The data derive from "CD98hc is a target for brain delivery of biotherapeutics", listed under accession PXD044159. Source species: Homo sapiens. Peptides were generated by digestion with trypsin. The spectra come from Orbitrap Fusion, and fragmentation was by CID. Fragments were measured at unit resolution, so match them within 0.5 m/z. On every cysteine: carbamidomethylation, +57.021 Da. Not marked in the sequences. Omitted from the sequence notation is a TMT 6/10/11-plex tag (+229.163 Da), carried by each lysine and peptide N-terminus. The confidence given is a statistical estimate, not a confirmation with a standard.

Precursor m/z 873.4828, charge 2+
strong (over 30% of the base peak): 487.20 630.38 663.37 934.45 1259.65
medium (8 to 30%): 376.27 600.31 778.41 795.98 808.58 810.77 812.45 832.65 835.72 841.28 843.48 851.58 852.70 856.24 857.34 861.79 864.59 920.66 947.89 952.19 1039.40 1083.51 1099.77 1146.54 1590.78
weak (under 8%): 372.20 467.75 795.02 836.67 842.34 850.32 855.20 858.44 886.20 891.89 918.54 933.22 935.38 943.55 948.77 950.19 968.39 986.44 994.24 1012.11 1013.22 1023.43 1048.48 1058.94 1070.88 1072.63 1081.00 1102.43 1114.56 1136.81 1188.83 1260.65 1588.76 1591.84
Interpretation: AADLPDRDTWK (confident, 99%)
Precursor error: -0.2 ppm
Intensity explained: 52%
Bond coverage: 7 of 10
Protein match: Sodium- and chloride-dependent GABA transporter 1 (SLC6A1, P30531)
Species: Homo sapiens
Neutral mass: 1744.951 Da
Order taken from the database: A1-A2, P5-D6, T9-W10
Fragment ions: 372.20 [b2] | 376.27 [y1] | 467.75 [y5²⁺] | 487.20 [b3] | 600.31 [b4] | 630.38 [y8²⁺] | 663.37 [y3] | 778.41 [y4] | 812.45 [b6] | 864.59 [precursor-H2O²⁺] | 934.45 [y5] | 935.38 [y5 iso1] | 968.39 [b7] | 1083.51 [b8] | 1146.54 [y7] | 1259.65 [y8] | 1260.65 [y8 iso1]